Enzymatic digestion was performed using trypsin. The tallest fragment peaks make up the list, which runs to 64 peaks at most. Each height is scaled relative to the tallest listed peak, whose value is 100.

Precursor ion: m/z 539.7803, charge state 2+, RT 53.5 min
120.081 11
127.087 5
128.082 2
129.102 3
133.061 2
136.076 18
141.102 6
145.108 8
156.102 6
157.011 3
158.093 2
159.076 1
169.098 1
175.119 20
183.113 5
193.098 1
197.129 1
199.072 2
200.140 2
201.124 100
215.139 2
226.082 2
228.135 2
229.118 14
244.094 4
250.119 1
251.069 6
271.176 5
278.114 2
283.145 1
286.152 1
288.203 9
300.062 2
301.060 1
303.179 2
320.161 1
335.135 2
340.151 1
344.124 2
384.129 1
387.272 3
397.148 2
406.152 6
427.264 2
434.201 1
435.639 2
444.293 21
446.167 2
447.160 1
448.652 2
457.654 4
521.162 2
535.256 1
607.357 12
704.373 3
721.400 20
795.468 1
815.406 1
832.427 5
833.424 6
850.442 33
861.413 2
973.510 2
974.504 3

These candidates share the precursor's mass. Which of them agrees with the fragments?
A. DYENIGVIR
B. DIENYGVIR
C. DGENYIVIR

B, sequence DIENYGVIR. A count of matched b and y ions gives 4 for A, 8 for B and 3 for C.

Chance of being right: 99%
Ions assigned: 136.076 [imm Y]; 158.093 [y1-NH3]; 175.119 [y1]; 201.124 [a2]; 226.082 [internal-EN-H2O]; 229.118 [b2]; 244.094 [internal-EN]; 250.119 [internal-NY-CO]; 271.176 [y2-NH3]; 278.114 [internal-NY]; 288.203 [y2]; 320.161 [internal-YGV]; 335.135 [internal-NYG]; 340.151 [b3-H2O]; 387.272 [y3]; 427.264 [y4-NH3]; 434.201 [internal-NYGV]; 444.293 [y4]; 607.357 [y5]; 704.373 [y6-NH3]; 721.400 [y6]; 832.427 [y7-H2O]; 833.424 [y7-NH3]; 850.442 [y7]